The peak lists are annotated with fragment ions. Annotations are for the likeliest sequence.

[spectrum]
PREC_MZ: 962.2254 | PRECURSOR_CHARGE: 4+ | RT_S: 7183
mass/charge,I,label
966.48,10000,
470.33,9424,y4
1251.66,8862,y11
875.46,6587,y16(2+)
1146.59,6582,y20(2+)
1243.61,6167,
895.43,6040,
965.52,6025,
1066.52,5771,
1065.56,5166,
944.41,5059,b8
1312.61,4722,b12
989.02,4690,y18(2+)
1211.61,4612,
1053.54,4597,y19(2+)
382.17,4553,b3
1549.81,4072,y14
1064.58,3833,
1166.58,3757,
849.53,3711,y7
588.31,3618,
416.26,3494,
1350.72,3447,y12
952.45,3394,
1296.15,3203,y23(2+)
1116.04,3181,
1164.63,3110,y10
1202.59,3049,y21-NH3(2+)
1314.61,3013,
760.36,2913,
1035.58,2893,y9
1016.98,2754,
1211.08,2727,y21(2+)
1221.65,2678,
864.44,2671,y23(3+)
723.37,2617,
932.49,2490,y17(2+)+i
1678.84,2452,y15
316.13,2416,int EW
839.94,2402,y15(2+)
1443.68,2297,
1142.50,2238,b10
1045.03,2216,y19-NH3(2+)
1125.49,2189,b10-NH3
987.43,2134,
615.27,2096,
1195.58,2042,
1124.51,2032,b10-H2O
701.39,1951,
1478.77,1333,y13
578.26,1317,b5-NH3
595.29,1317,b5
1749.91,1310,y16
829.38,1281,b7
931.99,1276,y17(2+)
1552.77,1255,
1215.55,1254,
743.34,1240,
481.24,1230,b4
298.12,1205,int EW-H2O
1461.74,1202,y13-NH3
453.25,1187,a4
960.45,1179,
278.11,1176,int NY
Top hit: YAFVNYADPTLGIEWENLAEAQVSEADKNHPLLK (0.90)
Modified residues: none | Formula: C175H261N43O55 | Monoisotopic mass: 3844.8948 Da | Precursor error: -5.8 ppm | Cleavages seen: 23 of 33 | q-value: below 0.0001 | Protein match: dTDP-4-keto-L-rhamnose reductase (rmlC, P95779) | Protein's organism: Streptococcus mutans | Observed mass: 3844.872 Da
Likely also present: QIENFQPNFDVTETGVVTYIGDGIAR (3+, m/z 961.81): y4 416.26, y6 588.31, y7 701.39, b6 760.36

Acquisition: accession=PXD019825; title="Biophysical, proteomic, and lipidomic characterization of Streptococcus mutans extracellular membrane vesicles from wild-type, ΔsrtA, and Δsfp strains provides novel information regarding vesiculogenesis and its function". The origin of the sample is Streptococcus mutans serotype C. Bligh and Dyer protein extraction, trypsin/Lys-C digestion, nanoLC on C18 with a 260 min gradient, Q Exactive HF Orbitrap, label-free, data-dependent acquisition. Sample details: material: cytoplasmic membrane; medium: Terleckyj defined medium; genotype: srtA deletion. Peptides were produced with trypsin as the protease. MS/MS acquired on Q Exactive HF.